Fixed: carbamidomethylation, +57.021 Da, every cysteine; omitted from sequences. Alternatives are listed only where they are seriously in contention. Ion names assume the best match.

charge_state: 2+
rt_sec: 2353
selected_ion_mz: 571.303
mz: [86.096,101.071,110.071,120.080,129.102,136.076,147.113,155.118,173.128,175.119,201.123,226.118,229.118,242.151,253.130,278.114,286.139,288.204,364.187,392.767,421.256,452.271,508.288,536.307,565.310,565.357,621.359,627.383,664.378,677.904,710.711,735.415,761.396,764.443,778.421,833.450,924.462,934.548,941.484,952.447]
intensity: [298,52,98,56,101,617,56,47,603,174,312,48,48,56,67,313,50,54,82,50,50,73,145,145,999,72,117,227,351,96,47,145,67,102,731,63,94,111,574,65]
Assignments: 175.119 (y1+ +R), 421.256 (y3+ +VF), 508.288 (y4+ +S), 565.310 (y5+ +G), 664.378 (y6+ +V), 778.421 (y7+ +N), 941.484 (y8+ +Y), 201.123 (b2+ +SL), 364.187 (b3+ +Y), 761.396 (y7-NH3+), 924.462 (y8-NH3+), 173.128 (a2+), 278.114 (internal-YN), 86.096 (L/I immonium), 120.080 (F immonium), 136.076 (Y immonium)
First choice: SLYNVGSVFR (99%)
Modifications: none | Formula: C52H80N14O15 | Monoisotopic mass: 1140.5928 Da | Share of listed intensity explained: 73% | Backbone bonds with an ion: 7 of 9 | Order not shown by the fragments: S1-L2, V8-F9

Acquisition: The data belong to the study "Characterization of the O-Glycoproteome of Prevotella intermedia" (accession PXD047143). Origin (species): Prevotella intermedia ATCC 25611 = DSM 20706. Conditions of this sample: strain: ATCC 25611. The peptides come from proteins digested with trypsin. MS instrument: Orbitrap Fusion Lumos.